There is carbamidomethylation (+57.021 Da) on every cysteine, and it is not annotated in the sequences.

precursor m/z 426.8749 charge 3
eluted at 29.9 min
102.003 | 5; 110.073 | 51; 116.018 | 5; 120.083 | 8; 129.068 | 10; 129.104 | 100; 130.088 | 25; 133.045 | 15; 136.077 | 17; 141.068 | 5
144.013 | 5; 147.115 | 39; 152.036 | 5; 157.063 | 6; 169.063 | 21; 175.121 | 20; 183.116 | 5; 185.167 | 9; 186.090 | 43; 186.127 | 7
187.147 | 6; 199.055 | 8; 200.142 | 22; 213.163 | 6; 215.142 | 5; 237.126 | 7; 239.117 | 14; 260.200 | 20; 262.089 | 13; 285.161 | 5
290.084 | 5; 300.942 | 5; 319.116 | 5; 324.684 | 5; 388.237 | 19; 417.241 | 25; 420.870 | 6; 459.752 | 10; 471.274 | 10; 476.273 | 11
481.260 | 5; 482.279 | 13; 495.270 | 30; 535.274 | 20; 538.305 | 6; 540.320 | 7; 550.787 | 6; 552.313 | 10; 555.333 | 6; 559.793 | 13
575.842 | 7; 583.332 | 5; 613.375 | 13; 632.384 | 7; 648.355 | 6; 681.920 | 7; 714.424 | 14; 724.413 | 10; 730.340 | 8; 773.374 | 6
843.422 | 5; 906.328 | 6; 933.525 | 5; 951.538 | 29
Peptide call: CEACRGDGILK [toss-up, 50%]; CEACRGDGIIK [toss-up, 50%]
I/L variants: identical fragment masses.
Ions assigned for the leading candidate: 129.10 [y1-H2O]; 147.12 [y1]; 495.27 [y9^2]; 130.09 [y1-NH3]; 260.20 [y2]; 133.05 [a1]; 559.79 [y10^2]; 262.09 [a2]; 459.75 [y8^2]; 420.87 [precursor-H2O^3]; 906.33 [b8]; 550.79 [y10-H2O^2]; 187.15 [y3^2]; 290.08 [b2]

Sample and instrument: Recorded for this sample: material: bacterial cells; medium: meat simulation medium; time: exponential growth phase. enzyme=trypsin. The measurements used Q Exactive HF-X as the mass spectrometer and HCD for fragmentation.